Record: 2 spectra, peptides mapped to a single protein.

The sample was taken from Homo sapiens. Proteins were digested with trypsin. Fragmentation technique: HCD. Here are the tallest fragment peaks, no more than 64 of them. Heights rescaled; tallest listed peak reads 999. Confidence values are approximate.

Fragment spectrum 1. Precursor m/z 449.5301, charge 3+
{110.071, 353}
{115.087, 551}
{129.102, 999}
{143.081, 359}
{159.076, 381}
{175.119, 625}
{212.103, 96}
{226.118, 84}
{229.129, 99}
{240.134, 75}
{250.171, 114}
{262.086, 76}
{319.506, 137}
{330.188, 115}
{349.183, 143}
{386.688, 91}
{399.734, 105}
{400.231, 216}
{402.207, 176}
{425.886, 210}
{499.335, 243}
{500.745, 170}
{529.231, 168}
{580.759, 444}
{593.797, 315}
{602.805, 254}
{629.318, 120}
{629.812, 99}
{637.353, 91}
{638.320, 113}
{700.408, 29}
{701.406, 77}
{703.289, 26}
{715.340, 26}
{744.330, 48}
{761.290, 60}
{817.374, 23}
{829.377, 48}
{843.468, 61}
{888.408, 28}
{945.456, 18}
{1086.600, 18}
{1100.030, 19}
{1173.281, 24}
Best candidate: DAC(cam)ERADEPQR
Confidence in the match: 99%
Fragment annotation:
159.076,a2
175.119,y1
400.231,y3
500.745,y8++
580.759,y9++
703.289,b6
715.340,y6

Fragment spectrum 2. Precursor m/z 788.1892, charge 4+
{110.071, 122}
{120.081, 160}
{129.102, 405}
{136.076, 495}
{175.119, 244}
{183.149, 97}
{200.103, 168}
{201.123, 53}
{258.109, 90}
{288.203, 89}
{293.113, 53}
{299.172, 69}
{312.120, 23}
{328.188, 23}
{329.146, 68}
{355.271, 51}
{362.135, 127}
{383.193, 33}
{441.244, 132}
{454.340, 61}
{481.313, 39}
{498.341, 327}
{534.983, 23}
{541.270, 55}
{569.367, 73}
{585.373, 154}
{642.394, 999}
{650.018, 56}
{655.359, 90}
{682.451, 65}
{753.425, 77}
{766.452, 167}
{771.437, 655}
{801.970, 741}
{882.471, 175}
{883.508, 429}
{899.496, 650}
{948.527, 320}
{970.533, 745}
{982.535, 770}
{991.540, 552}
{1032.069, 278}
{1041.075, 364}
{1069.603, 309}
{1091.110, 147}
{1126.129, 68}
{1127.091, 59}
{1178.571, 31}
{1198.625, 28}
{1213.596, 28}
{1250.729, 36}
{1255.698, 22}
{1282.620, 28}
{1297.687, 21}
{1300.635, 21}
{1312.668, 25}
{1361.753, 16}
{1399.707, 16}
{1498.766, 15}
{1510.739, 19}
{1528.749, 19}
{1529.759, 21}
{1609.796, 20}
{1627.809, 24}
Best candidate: KILVDLSNPGGRPALAYESVVAQEGSPILR
Confidence in the match: 99%
Fragment annotation:
136.076,Imm-Y
175.119,y1
200.103,internal AQ
201.123,internal LS
258.109,internal QE
288.203,y2
293.113,internal YE
299.172,internal VAQ
328.188,internal LVD
329.146,internal AQE
355.271,b3
441.244,y8-H2O++
454.340,b4
481.313,y4-NH3
498.341,y4
534.983,b16+++
569.367,b5
585.373,y5
642.394,y6
682.451,b6
753.425,y7-H2O
766.452,b15++
771.437,y7
801.970,b16++
882.471,y8-NH3
899.496,y8
970.533,y9
982.535,b19-H2O++
991.540,b19++
1032.069,b20-H2O++
1041.075,b20++
1069.603,y10
1126.129,b22++
1250.729,b12
1255.698,y12

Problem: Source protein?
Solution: Plexin-A1 (PLXNA1, Q9UIW2).